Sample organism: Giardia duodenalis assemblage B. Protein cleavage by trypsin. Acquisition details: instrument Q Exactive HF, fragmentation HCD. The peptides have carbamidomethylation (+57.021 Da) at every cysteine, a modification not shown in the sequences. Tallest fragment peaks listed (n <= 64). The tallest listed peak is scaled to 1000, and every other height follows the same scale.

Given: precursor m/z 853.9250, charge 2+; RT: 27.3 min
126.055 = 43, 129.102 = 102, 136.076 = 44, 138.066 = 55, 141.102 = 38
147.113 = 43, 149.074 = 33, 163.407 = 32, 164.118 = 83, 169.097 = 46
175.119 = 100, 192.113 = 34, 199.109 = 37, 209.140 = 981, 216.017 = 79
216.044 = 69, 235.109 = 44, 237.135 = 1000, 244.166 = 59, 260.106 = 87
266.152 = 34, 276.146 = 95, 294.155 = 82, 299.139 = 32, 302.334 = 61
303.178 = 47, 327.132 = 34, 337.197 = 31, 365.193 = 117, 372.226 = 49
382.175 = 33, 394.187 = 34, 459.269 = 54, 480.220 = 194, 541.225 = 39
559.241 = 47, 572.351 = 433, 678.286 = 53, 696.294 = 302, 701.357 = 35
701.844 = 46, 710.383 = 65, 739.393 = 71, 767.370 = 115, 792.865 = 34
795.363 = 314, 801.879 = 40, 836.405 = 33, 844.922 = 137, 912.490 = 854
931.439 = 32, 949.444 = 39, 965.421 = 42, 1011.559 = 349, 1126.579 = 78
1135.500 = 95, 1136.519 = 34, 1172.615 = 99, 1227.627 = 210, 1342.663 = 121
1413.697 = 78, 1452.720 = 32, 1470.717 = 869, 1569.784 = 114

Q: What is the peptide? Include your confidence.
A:
1) HVGADTDVPAGDIGVGAR 99%

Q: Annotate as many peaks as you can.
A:
237.135 b2
209.140 a2
1470.717 y16
912.490 y10
572.351 y6
1011.559 y11
795.363 b8
696.294 b7
1227.627 y13
480.220 b5
844.922 precursor-H2O^2
1342.663 y14
365.193 b4
767.370 a8
1569.784 y17
175.119 y1
1135.500 b12
276.146 b3-H2O
294.155 b3
1413.697 y15
1126.579 y12
459.269 y5
678.286 b7-H2O
303.178 y3
169.097 internal PA
141.102 internal PA-CO
337.197 a4

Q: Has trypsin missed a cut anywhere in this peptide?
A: None.